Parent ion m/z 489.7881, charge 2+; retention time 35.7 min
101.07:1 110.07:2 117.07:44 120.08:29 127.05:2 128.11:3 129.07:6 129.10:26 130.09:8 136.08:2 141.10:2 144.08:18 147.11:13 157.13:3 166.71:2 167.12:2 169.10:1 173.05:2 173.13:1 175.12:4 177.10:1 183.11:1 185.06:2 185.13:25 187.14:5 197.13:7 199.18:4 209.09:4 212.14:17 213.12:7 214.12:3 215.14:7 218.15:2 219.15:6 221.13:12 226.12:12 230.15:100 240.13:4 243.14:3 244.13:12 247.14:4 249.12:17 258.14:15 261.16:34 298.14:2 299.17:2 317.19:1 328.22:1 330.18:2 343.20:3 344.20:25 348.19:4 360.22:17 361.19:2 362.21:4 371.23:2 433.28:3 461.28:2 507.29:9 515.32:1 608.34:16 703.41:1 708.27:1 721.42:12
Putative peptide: (carb)-TLITFVNK
Confidence: 0.99
Alternative assignments: nothing close
Modifications: carbamylation on the N-terminus | Source protein: Alpha-parvin (PARVA, Q9NVD7) | Protein positions: 267-274 | Precursor neutral mass: 977.562 Da | Order not shown by the fragments: T1-L2
Fragment assignments: 147.11 [y1 +K], 261.16 [y2 +N], 360.22 [y3 +V], 507.29 [y4 +F], 608.34 [y5 +T], 721.42 [y6 +I], 258.14 [b2 +(carb)-TL], 371.23 [b3 +I], 129.10 [y1-H2O], 130.09 [y1-NH3], 243.14 [y2-H2O], 244.13 [y2-NH3], 343.20 [y3-NH3], 703.41 [y6-H2O], 240.13 [b2-H2O], 117.07 [a1], 230.15 [a2], 187.14 [internal-IT-CO], 197.13 [internal-IT-H2O], 214.12 [internal-VN], 215.14 [internal-IT], 219.15 [internal-FV-CO], 221.13 [internal-TF-CO], 247.14 [internal-FV], 249.12 [internal-TF], 328.22 [internal-LIT], 330.18 [internal-TFV-H2O], 344.20 [internal-ITF-H2O], 348.19 [internal-TFV], 361.19 [internal-FVN], 362.21 [internal-ITF], 461.28 [internal-ITFV], 120.08 [F immonium]

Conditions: The sample material stems from Homo sapiens. Conditions of this sample: clinical group: histologically normal; time: adult; material: platelets; extract: basic reversed-phase peptide fractionation; method: basic reversed-phase fractionation, LTQ Orbitrap Velos; fraction: 18. Proteins were digested with trypsin. Fragmented using HCD.